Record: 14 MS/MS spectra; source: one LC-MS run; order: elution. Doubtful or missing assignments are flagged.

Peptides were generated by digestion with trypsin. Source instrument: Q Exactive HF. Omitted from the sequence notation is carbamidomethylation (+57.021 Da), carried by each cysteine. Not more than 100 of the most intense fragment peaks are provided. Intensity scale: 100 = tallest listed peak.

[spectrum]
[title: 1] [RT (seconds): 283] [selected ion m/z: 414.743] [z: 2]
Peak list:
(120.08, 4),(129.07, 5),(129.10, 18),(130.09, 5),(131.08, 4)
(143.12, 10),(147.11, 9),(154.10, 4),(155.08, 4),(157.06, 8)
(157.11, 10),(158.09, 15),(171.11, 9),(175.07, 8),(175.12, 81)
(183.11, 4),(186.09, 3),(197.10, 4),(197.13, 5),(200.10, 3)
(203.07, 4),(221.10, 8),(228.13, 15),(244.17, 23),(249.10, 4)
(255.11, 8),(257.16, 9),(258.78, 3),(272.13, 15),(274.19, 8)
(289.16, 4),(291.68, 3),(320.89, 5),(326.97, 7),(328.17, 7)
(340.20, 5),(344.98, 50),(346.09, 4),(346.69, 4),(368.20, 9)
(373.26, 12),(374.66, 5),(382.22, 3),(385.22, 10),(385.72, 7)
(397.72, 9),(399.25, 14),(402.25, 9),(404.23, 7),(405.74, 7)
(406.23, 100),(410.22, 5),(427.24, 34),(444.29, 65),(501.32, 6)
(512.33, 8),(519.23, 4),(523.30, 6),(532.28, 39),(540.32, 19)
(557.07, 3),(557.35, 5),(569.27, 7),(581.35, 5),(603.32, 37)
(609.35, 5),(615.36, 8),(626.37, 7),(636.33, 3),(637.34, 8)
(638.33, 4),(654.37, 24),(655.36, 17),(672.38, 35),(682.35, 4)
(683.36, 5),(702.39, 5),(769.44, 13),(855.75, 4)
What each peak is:
ion	m/z
y1 +R	175.12
y2 +V	274.19
y3 +Q	402.25
y4 +V	501.32
y5 +N	615.36
y6 +G	672.38
b3 +RGN	328.17
b4 +V	427.24
b6 +QV	654.37
y1-H2O	157.11
y1-NH3	158.09
y2-NH3	257.16
y3-NH3	385.22
y6-NH3	655.36
b2-NH3	197.10
b4-NH3	410.22
b6-NH3	637.34
a4	399.25
a6	626.37
precursor-H2O++	405.74
precursor-NH3++	406.23
Proposed sequence: RGNVQVR
Chance of being right: 0.95

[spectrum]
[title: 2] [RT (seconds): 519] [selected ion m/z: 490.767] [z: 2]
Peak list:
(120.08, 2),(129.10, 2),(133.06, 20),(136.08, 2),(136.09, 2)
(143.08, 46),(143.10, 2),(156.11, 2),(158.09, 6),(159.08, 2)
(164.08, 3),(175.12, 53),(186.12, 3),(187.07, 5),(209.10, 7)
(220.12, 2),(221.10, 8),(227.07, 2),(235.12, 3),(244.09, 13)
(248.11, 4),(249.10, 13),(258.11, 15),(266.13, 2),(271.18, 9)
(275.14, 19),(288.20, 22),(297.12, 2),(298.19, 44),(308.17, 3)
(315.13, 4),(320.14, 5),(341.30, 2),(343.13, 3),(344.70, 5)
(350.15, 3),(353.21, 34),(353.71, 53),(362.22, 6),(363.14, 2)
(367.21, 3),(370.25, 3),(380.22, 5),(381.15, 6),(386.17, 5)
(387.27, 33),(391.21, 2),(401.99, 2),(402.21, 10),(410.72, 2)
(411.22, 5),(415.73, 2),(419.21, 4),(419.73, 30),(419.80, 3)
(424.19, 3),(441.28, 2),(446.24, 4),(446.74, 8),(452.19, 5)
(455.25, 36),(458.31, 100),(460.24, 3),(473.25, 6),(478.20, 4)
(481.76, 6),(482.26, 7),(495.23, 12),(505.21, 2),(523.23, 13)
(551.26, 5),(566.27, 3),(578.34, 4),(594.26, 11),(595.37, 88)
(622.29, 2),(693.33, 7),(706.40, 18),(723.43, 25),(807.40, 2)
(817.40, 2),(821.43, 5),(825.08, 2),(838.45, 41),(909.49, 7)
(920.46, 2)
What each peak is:
ion	m/z
y1 +R	175.12
y2 +L	288.20
y6	723.43
y6++	362.22
y7 +D	838.45
y7++	419.73
y8 +A	909.49
y8++	455.25
b2 +AA	143.08
b3 +D	258.11
b7	693.33
y1-NH3	158.09
y2-NH3	271.18
y6-NH3	706.40
y6-NH3++	353.71
y7-NH3	821.43
y7-H2O++	410.72
y7-NH3++	411.22
y8-H2O++	446.24
y8-NH3++	446.74
precursor-H2O++	481.76
precursor-NH3++	482.26
int(AD-CO)	159.08
int(AD)	187.07
Proposed sequence: AADHLANLR
Chance of being right: 0.50
Close rivals: something else, probability 0.50

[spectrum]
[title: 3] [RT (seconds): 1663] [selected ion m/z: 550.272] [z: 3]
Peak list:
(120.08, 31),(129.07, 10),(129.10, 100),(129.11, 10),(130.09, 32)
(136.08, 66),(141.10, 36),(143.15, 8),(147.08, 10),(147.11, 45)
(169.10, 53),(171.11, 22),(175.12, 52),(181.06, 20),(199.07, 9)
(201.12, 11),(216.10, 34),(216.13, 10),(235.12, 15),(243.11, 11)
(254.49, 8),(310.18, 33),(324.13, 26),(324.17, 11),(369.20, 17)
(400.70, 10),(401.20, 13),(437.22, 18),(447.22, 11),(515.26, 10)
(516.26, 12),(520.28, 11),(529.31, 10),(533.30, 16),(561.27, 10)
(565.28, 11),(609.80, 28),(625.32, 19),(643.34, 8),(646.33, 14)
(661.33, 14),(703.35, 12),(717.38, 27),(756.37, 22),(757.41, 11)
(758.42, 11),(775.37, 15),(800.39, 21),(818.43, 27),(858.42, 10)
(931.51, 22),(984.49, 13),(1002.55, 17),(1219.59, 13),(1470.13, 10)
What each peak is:
ion	m/z
y1 +K	147.11
y2 +Y	310.18
y5 +SEV	625.32
y6 +M	756.37
y8 +DI	984.49
y9++ +H	561.27
y10++ +P	609.80
b2 +SQ	216.10
b8++	447.22
y1-H2O	129.10
y1-NH3	130.09
y2-NH3++	147.08
y4-H2O	520.28
b2-NH3	199.07
Y immonium	136.08
Proposed sequence: SQSKPHDIMSEVYK
Chance of being right: 0.99

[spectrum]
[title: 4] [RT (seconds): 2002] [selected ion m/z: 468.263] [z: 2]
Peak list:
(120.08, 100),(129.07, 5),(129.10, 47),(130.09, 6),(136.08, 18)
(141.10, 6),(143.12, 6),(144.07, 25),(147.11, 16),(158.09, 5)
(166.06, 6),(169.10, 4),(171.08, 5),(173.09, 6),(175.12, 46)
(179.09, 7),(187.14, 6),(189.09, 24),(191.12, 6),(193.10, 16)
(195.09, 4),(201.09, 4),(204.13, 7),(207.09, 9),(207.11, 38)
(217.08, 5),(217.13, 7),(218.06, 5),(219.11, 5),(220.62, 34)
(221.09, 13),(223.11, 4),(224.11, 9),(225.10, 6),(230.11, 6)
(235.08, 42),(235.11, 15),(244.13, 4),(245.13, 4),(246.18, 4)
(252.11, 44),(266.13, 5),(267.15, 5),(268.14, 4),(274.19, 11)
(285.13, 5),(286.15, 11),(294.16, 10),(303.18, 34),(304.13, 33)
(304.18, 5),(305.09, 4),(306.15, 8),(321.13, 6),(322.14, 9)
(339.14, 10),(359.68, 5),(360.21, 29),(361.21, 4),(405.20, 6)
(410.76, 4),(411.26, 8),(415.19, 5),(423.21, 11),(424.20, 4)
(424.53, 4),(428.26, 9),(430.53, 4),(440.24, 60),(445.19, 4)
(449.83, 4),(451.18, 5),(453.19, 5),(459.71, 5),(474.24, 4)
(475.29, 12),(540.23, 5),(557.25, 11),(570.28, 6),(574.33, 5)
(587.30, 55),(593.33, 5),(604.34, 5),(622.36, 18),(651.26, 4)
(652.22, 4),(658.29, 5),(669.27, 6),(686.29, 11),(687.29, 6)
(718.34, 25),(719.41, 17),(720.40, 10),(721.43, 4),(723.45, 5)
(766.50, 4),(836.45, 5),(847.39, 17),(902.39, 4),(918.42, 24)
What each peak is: none
Proposed sequence: unassigned

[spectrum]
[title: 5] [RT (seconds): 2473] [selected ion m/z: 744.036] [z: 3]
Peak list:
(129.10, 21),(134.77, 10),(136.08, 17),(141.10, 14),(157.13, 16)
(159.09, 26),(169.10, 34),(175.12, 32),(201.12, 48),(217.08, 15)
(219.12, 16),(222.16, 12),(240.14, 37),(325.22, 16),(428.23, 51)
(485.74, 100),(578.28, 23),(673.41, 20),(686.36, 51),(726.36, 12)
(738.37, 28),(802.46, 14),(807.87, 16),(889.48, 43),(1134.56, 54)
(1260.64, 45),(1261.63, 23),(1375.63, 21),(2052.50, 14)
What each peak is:
ion	m/z
y1 +R	175.12
y7	673.41
y8 +E	802.46
y9 +S	889.48
y12 +GQW	1260.64
b8++	428.23
b9++ +D	485.74
b11++ +GQ	578.28
b15++	807.87
precursor-NH3+++	738.37
int(SE)	217.08
W immonium	159.09
Proposed sequence: RRPTAASDDGQWSEGLVSAAR
Chance of being right: 0.90

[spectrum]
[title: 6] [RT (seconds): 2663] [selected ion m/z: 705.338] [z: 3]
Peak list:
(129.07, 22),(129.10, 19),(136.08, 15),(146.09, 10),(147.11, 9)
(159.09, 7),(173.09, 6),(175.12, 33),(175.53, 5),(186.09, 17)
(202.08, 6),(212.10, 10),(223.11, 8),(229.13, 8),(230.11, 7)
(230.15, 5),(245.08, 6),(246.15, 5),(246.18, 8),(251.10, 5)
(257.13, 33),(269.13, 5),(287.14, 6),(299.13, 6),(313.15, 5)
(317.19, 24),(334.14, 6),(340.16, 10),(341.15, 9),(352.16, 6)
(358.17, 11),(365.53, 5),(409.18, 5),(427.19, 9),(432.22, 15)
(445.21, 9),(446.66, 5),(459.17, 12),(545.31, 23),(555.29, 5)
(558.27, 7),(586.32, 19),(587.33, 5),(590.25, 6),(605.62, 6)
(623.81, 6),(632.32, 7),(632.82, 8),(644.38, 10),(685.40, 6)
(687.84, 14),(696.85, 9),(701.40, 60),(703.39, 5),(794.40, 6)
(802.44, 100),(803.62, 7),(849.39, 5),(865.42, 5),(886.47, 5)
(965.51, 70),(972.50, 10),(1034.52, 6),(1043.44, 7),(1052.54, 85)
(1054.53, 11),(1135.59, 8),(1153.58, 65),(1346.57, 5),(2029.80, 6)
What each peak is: none
Proposed sequence: no reliable match

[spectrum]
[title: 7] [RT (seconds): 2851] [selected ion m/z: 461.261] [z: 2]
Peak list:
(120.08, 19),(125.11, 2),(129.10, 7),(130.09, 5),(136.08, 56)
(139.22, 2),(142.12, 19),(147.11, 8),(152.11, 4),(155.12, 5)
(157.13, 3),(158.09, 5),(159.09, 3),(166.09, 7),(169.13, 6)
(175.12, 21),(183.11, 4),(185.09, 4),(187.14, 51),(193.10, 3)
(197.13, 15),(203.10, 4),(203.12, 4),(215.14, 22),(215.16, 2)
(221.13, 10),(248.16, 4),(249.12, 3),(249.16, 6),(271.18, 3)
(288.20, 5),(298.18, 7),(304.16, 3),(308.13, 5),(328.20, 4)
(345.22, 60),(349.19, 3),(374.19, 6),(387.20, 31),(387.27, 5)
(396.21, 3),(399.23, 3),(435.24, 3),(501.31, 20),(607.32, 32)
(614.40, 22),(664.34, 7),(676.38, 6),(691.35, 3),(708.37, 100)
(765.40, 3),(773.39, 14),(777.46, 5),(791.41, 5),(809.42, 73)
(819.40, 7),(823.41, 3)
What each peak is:
ion	m/z
y1 +R	175.12
y2 +L	288.20
y3 +V	387.27
y4 +N	501.31
y5 +I	614.40
y6 +Y	777.46
b3 +SGY	308.13
y1-NH3	158.09
y2-NH3	271.18
Y immonium	136.08
Proposed sequence: SGYINVLR
Chance of being right: 0.95

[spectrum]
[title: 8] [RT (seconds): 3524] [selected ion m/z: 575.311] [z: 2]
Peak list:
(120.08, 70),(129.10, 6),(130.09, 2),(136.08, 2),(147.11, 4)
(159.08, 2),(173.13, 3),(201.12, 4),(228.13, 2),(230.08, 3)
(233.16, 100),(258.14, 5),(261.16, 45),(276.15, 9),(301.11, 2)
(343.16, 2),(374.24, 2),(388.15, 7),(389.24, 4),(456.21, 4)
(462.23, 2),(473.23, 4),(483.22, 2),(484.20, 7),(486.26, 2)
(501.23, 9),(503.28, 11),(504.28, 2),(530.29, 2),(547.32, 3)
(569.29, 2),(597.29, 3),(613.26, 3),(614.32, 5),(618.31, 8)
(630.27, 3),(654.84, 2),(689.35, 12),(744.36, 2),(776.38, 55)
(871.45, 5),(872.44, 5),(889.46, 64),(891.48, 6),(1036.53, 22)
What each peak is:
ion	m/z
y1 +K	147.11
y2 +N	261.16
y3 +I	374.24
y4 +E	503.28
y5 +D	618.31
y9	1036.53
b7	776.38
b8 +I	889.46
y1-H2O	129.10
y1-NH3	130.09
y4-NH3	486.26
b8-H2O	871.45
int(TV-CO)	173.13
int(TV)	201.12
int(IN)	228.13
F immonium	120.08
Proposed sequence: LATVFDEINK
Chance of being right: 0.75
Close rivals: something else, probability 0.25

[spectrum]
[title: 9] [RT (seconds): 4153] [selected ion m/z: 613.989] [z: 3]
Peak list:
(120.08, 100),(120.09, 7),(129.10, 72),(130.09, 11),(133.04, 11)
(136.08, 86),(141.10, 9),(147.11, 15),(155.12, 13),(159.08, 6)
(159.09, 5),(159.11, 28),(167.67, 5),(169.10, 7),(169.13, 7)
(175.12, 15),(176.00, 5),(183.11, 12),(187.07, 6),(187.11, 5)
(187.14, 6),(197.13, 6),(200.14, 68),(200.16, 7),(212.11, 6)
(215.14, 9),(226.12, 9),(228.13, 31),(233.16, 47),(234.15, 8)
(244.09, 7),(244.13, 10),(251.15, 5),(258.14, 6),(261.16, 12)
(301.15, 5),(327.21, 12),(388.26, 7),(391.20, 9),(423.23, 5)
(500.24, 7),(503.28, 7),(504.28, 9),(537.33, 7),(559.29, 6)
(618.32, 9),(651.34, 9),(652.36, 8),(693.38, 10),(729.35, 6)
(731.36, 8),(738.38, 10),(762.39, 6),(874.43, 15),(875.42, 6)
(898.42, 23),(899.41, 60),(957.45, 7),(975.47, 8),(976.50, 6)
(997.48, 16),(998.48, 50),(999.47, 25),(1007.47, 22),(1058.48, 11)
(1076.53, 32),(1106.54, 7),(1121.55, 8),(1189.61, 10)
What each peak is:
ion	m/z
y1 +K	147.11
y3 +LQ	388.26
y4 +D	503.28
y5 +D	618.32
y8 +GAQ	874.43
y9 +T	975.47
y10 +T	1076.53
y11 +I	1189.61
b2 +IF	261.16
b5 +FDK	651.34
y1-H2O	129.10
y1-NH3	130.09
y2-NH3	258.14
y5-NH3++	301.15
y6-NH3	729.35
y9-H2O	957.45
a2	233.16
int(FDK)	391.20
int(FDKI)	504.28
F immonium	120.08
Proposed sequence: IFFDKITTGAQDDLQK
Chance of being right: 0.99
Probable second peptide in the scan: NLVCSDLFTR (2+), giving y1 175.12, b2 228.13, b3 327.21, y6 738.38, y7 898.42, y8 997.48

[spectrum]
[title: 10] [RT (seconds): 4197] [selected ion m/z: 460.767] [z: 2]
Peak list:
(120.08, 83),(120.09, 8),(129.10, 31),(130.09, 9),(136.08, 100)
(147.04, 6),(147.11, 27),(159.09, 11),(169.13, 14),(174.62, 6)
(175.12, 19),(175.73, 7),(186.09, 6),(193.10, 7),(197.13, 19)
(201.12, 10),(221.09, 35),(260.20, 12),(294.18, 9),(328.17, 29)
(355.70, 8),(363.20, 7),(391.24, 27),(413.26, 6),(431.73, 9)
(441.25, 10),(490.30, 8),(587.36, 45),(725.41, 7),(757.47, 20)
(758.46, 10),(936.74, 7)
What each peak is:
ion	m/z
y1 +K	147.11
y2 +L	260.20
y3 +M	391.24
y4 +V	490.30
y5 +P	587.36
y5++	294.18
y7 +GL	757.47
b2 +YG	221.09
y1-H2O	129.10
y1-NH3	130.09
a2	193.10
int(PV-CO)	169.13
int(PV)	197.13
int(PVM)	328.17
int(LPVM)	441.25
Y immonium	136.08
Proposed sequence: YGLPVMLK
Chance of being right: 0.99

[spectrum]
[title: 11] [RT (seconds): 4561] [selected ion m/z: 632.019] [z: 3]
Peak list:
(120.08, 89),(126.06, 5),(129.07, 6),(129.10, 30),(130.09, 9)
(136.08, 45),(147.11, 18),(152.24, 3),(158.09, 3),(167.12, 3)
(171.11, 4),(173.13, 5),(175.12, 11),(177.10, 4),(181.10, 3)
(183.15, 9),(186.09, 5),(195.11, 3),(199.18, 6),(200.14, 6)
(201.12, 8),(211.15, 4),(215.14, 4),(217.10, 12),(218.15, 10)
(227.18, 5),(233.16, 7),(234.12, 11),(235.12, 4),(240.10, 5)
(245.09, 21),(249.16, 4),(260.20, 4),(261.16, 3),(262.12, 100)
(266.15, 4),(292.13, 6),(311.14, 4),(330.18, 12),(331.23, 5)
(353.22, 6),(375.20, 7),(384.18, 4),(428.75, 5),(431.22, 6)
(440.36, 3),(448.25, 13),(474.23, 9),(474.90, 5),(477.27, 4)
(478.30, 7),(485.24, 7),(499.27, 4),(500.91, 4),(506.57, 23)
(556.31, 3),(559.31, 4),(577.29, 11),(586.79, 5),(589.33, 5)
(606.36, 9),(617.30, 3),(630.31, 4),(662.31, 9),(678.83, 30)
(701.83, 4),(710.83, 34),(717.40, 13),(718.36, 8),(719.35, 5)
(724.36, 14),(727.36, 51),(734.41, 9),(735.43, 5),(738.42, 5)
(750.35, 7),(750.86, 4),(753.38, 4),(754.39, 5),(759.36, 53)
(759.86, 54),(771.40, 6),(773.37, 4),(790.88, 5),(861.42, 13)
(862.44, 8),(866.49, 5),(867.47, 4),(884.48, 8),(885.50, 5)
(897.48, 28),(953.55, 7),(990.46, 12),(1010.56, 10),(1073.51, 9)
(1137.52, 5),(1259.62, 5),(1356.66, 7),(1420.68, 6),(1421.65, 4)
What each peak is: none
Proposed sequence: unidentified
Several fragments fit a peptide of similar m/z: FNLPPSVM(+15.99)EHFETATR (3+), giving y1 175.12, b2 262.12, b3 375.20, y4 448.25, y5 577.29, y6 724.36, y7 861.42, y8 990.46

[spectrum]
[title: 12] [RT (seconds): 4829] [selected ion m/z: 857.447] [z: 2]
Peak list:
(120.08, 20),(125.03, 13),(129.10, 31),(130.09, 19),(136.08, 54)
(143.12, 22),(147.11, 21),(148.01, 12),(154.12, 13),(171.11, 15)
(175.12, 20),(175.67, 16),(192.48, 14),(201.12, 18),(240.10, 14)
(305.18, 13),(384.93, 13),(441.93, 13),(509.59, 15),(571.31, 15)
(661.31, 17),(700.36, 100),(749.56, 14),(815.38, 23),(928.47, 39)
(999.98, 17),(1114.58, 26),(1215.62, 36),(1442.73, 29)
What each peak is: none
Proposed sequence: unassigned

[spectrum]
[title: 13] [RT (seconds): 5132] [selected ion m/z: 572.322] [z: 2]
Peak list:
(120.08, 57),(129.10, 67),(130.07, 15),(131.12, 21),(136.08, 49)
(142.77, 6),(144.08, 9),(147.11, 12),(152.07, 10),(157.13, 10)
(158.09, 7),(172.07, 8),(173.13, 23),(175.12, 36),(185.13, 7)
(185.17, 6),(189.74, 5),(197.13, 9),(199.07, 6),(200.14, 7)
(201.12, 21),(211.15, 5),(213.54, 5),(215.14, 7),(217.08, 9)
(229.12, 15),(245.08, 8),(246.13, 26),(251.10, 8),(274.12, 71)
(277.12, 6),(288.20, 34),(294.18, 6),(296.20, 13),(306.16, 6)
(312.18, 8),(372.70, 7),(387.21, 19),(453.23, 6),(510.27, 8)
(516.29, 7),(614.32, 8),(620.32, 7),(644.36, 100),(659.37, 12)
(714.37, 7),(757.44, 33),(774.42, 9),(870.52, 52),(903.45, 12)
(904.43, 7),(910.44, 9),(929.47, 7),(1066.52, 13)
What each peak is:
ion	m/z
y1 +R	175.12
y2 +L	288.20
y5 +PVC	644.36
y6 +I	757.44
y7 +I	870.52
b2 +LC	274.12
b3 +I	387.21
y1-NH3	158.09
a2	246.13
Proposed sequence: LCIIPVCLR
Chance of being right: 0.80
Close rivals: something else, probability 0.20

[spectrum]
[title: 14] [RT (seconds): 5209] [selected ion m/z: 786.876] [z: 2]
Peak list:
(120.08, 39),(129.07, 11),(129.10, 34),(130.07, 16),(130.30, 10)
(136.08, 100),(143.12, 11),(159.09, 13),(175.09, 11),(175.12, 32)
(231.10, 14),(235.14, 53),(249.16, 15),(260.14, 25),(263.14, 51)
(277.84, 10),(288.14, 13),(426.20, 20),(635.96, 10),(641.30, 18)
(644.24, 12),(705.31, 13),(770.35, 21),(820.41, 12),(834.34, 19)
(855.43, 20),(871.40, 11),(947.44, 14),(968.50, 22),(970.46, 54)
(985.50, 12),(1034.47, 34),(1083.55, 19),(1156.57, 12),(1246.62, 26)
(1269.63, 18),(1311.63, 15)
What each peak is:
ion	m/z
y1 +R	175.12
y5	705.31
y6 +E	834.34
y7 +L	947.44
y8 +S	1034.47
b2 +VY	263.14
b3 +Y	426.20
y6-CH4SO	770.35
y8-CH4SO	970.46
y9-CH4SO	1083.55
y10-CH4SO	1246.62
a2	235.14
Y immonium	136.08
Proposed sequence: VYYLSLEYYM(+15.99)GR
Chance of being right: 0.85
Close rivals: something else, probability 0.15